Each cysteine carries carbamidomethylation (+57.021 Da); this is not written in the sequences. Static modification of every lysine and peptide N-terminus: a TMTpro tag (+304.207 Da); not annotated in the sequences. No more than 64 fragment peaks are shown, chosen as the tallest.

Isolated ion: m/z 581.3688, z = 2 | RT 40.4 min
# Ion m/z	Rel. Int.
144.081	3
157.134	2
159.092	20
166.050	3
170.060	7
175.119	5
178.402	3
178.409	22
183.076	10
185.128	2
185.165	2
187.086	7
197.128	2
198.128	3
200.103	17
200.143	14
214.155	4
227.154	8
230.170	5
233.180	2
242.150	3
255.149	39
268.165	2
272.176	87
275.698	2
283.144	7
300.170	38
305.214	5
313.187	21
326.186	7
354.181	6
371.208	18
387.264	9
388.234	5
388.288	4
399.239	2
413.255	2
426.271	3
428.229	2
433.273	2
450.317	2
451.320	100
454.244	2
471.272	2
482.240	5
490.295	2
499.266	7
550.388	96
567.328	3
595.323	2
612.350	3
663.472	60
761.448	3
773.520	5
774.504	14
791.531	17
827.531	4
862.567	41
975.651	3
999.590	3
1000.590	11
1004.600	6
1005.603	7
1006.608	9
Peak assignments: 175.119 y1 | 490.295 b2 | 761.448 b5 | 305.214 whole tag
Proposed peptide: NAIASILR [very likely, 90%]
PTMs: only the fixed ones
Monoisotopic mass: 1160.7202 Da
Precursor mass error: +2.5 ppm
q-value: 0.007
Species: Homo sapiens
Neutral mass: 1160.723 Da
Residues the ladder does not order: N1-A2, I3-S5

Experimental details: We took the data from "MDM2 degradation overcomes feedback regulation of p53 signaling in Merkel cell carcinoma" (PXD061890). The sample was taken from Homo sapiens. Proteolysis: trypsin. Data were collected with HCD fragmentation on Orbitrap Fusion Lumos.